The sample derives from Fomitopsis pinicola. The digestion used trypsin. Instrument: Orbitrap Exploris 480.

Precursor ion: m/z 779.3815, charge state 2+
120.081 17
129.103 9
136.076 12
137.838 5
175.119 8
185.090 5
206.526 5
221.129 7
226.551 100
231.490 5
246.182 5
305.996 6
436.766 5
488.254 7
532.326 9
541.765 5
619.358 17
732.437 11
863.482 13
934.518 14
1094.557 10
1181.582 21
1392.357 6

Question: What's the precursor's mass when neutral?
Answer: Result 1556.748 Da; calc: (m/z − 1.00728) × 2.

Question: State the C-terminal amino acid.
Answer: Arginine, written R.

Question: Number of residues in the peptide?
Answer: Its length is 14 residues.

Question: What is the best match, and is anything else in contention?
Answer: GATFSC[+57.0215]AMLSPIFR
Probability: 0.99

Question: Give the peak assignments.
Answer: imm(F) 120.081; y1 175.119; y4 532.326; y5 619.358; y6 732.437; y7 863.482; y8 934.518; y9 1094.557; y10 1181.582

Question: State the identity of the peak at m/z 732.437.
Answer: Assignment for m/z 732.437: y6, i.e. the last 6 residues (LSPIFR), charge 1+.

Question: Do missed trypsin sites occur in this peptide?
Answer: No site was missed.